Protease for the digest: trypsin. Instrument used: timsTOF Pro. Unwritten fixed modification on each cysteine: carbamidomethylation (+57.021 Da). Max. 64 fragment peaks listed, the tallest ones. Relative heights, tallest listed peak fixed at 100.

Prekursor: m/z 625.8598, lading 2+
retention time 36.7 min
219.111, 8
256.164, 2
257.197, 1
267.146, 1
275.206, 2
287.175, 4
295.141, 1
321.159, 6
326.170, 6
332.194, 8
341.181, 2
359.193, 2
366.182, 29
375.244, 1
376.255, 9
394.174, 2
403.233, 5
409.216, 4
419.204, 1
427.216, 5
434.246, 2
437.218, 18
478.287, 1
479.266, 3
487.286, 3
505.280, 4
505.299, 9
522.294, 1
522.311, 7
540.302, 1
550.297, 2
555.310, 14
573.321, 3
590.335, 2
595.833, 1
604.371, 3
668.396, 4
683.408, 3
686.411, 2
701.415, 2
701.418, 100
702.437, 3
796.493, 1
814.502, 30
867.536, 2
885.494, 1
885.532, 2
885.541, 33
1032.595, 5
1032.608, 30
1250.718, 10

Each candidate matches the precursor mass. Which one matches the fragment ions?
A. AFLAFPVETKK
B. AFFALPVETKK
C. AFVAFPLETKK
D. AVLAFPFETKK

Best fit: B

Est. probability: 99%
Identified fragments: b2 219.111, y2-H2O 257.197, y2 275.206, internal-FF 295.141, internal-PVE 326.170, internal-FAL 332.194, internal-ETK-H2O 341.181, internal-ETK 359.193, b3 366.182, y3 376.255, b4-H2O 419.204, internal-PVET 427.216, b4 437.218, internal-FFAL 479.266, y4-H2O 487.286, y4 505.299, a5 522.311, b5 550.297, internal-PVETK 555.310, y10^2+ 590.335, y5 604.371, y6-H2O 683.408, y6 701.418, y7-H2O 796.493, y7 814.502, y8-H2O 867.536, y8 885.541, y9 1032.608, prec 1250.718